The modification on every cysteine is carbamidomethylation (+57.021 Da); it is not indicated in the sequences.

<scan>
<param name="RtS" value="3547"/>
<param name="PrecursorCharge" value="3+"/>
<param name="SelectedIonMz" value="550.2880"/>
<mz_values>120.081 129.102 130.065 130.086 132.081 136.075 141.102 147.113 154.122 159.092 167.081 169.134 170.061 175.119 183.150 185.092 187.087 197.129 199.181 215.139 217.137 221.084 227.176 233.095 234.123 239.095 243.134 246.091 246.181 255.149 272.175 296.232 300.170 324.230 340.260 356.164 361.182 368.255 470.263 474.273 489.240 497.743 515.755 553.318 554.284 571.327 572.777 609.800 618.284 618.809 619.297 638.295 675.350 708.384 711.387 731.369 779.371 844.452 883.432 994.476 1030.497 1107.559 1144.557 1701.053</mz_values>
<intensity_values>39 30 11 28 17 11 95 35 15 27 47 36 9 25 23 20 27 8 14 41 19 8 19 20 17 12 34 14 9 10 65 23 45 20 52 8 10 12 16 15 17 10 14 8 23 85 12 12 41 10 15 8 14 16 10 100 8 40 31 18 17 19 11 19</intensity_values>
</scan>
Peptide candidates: {"LWLELGNDHPPMVK": "firm, 99%"}
Modified residues: none
Precursor mass error: -1.3 ppm
Explained intensity: 30%
Bond coverage: 9 of 13
Neutral mass: 1647.842 Da
Residues the ladder does not order: L1-W2, G6-D8, P11-M12
What each peak is:
571.327	y5
272.175	a2
300.170	b2
147.113	y1
129.102	y1-H2O
130.086	y1-NH3
159.092	imm W
554.284	y10(2+)
1107.559	y10
994.476	y9
708.384	y6
474.273	y4
675.350	y12(2+)
609.800	y11-H2O(2+)
497.743	y9(2+)
618.809	y11(2+)
246.181	y2

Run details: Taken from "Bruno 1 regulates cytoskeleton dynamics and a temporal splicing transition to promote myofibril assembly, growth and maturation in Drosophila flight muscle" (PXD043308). Organism of origin: Drosophila melanogaster. Experimental condition: material: flight muscle. The proteins underwent trypsin digestion. Instrument used: Q Exactive HF. Fragmentation used: HCD.